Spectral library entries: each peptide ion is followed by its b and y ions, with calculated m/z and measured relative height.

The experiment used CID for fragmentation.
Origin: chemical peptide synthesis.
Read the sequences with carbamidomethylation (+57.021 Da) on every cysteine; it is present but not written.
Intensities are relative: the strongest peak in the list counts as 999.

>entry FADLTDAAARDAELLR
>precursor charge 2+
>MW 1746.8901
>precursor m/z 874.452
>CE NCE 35
#Product m/z, Abundance, Annotation
1573.786, 90, b(15)
1460.702, 40, b(14)
1347.618, 170, b(13)
1218.575, 20, b(12)
1147.538, 390, b(11)
1085.606, 30, y(10)
1032.511, 40, b(10)
1014.569, 30, y(9)
800.918, 20, y(15)²⁺
787.396, 10, b(15)²⁺
765.400, 100, y(14)²⁺
730.854, 10, b(14)²⁺
716.394, 110, y(6)
707.886, 999, y(13)²⁺
663.298, 20, b(6)
651.344, 20, y(12)²⁺
601.367, 490, y(5)
600.820, 20, y(11)²⁺
543.307, 649, y(10)²⁺
530.330, 20, y(4)
507.788, 10, y(9)²⁺
472.270, 10, y(8)²⁺
401.287, 140, y(3)
334.140, 40, b(3)
288.203, 10, y(2)
//

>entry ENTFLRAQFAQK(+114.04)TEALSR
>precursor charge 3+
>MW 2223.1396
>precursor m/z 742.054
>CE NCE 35
#Product m/z, Abundance, Annotation
1306.654, 120, b(11)
1264.664, 50, y(10)
1178.595, 160, b(10)
1117.596, 110, y(9)
1107.558, 160, b(9)
1048.056, 100, y(17)²⁺
1046.559, 240, y(8)
1025.521, 50, b(17)²⁺
991.034, 230, y(16)²⁺
982.005, 70, b(16)²⁺
960.490, 200, b(8)
940.510, 230, y(15)²⁺
925.463, 60, b(15)²⁺
918.500, 430, y(7)
889.945, 70, b(14)²⁺
866.976, 250, y(14)²⁺
832.431, 90, b(7)
825.423, 50, b(13)²⁺
810.434, 200, y(13)²⁺
774.900, 110, b(12)²⁺
761.394, 90, b(6)
732.384, 90, y(12)²⁺
696.865, 30, y(11)²⁺
676.362, 999, y(6)
653.831, 80, b(11)²⁺
632.836, 190, y(10)²⁺
605.293, 20, b(5)
589.801, 90, b(10)²⁺
575.315, 420, y(5)
559.302, 230, y(9)²⁺
554.283, 50, b(9)²⁺
523.783, 70, y(8)²⁺
492.209, 10, b(4)
480.749, 20, b(8)²⁺
459.754, 200, y(7)²⁺
446.272, 300, y(4)
416.719, 20, b(7)²⁺
375.235, 120, y(3)
345.140, 30, b(3)
262.151, 100, y(2)
244.093, 20, b(2)
//

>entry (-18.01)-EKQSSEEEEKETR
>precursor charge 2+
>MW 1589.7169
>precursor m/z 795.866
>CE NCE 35
#Product m/z, Abundance, Annotation
1416.613, 110, b(12)
1351.597, 110, y(11)
1315.565, 490, b(11)
1223.539, 819, y(10)
1186.522, 300, b(10)
1136.507, 749, y(9)
1058.427, 270, b(9)
1049.475, 639, y(8)
929.385, 190, b(8)
920.432, 999, y(7)
800.342, 20, b(7)
791.389, 40, y(6)
740.350, 30, y(12)²⁺
708.810, 10, b(12)²⁺
676.302, 280, y(11)²⁺
671.299, 150, b(6)
662.347, 799, y(5)
658.286, 110, b(11)²⁺
612.273, 70, y(10)²⁺
568.757, 70, y(9)²⁺
542.257, 50, b(5)
533.304, 949, y(4)
529.717, 10, b(9)²⁺
525.241, 40, y(8)²⁺
465.196, 20, b(8)²⁺
460.720, 10, y(7)²⁺
455.225, 110, b(4)
405.209, 310, y(3)
396.198, 40, y(6)²⁺
368.193, 200, b(3)
276.167, 679, y(2)
240.134, 50, b(2)
//

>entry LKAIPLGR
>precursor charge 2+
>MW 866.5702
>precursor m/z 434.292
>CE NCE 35
#Product m/z, Abundance, Annotation
626.398, 999, y(6)
555.361, 180, y(5)
442.277, 569, y(4)
426.307, 240, b(4)
377.750, 190, y(7)²⁺
313.223, 100, b(3)
242.186, 280, b(2)
175.119, 30, y(1)
//